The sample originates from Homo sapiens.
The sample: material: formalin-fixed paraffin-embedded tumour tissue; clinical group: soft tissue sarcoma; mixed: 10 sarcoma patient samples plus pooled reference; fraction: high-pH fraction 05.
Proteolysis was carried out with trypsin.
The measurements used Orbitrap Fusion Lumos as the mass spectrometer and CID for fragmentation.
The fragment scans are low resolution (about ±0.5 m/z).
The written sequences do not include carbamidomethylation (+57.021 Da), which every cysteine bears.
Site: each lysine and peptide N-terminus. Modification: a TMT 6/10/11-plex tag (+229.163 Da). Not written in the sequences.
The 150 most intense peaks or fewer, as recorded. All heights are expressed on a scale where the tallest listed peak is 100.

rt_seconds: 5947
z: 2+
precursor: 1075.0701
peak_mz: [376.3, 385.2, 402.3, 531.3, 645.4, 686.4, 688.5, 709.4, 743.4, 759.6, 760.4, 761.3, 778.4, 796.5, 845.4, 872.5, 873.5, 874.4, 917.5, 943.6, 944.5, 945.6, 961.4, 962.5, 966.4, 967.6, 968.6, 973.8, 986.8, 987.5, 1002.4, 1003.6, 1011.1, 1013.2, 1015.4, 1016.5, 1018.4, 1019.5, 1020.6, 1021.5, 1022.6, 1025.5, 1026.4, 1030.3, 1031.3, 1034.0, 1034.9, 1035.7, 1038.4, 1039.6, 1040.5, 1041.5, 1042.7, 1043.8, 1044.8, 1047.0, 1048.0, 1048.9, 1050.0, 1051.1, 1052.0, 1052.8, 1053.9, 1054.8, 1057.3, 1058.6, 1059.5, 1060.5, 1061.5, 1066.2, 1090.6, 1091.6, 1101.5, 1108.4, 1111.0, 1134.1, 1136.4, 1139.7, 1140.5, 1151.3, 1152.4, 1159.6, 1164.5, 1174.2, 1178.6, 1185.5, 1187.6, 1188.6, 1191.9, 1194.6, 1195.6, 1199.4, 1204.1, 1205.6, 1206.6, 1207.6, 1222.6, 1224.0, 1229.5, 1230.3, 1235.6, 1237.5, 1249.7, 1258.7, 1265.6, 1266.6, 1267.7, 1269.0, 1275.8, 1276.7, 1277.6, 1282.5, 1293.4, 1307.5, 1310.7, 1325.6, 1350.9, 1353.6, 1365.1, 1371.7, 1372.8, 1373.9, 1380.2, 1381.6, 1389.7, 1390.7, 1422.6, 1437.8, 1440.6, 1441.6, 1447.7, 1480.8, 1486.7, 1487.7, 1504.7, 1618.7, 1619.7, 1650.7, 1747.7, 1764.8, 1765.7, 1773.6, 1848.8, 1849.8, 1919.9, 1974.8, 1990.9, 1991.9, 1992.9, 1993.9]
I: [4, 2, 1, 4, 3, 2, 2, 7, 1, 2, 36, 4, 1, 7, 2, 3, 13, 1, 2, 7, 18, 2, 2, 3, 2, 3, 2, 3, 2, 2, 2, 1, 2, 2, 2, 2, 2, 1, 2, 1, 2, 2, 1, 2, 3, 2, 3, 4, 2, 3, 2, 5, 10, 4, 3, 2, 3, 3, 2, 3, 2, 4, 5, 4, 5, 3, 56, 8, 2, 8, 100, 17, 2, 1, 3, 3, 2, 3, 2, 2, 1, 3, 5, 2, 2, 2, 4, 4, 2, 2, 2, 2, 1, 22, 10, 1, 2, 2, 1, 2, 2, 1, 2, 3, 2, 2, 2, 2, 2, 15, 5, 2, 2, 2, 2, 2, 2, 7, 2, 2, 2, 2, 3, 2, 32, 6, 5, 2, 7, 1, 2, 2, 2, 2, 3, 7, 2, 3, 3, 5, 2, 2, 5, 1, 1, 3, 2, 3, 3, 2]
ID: ATENDIAN[Deamidated]FFSPLNPIR - high
Modified residues: deamidation on N8; Molecular formula: C94[13C]4H150N23[15N]O30; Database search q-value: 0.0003; Species: Homo sapiens; Observed mass: 2148.126 Da
Matched peaks: 709.4 -> y6, 796.5 -> y7 +S, 943.6 -> y8 +F, 1090.6 -> y9 +F, 1205.6 -> y10 +N[Deamidated], 1276.7 -> y11 +A, 1389.7 -> y12 +I, 1504.7 -> y13 +D, 1618.7 -> y14 +N, 1848.8 -> y16 +TE, 531.3 -> b3 +ATE, 645.4 -> b4 +N, 760.4 -> b5 +D, 873.5 -> b6 +I, 944.5 -> b7 +A, 1059.5 -> b8 +N[Deamidated], 1206.6 -> b9 +F, 1353.6 -> b10 +F, 1440.6 -> b11 +S, 1650.7 -> b13 +PL, 1764.8 -> b14 +N, 1974.8 -> b16 +PI, 1187.6 -> y10-H2O, 1258.7 -> y11-H2O, 1041.5 -> b8-H2O, 1422.6 -> b11-H2O, 1066.2 -> prec-H2O²⁺, 761.3 -> b5 isotope, 874.4 -> b6 isotope, 945.6 -> b7 isotope, 1060.5 -> b8 isotope, 1091.6 -> y9 isotope, 1207.6 -> b9 isotope, 1277.6 -> y11 isotope, 1390.7 -> y12 isotope, 1441.6 -> b11 isotope, 1619.7 -> y14 isotope, 1765.7 -> b14 isotope, 1849.8 -> y16 isotope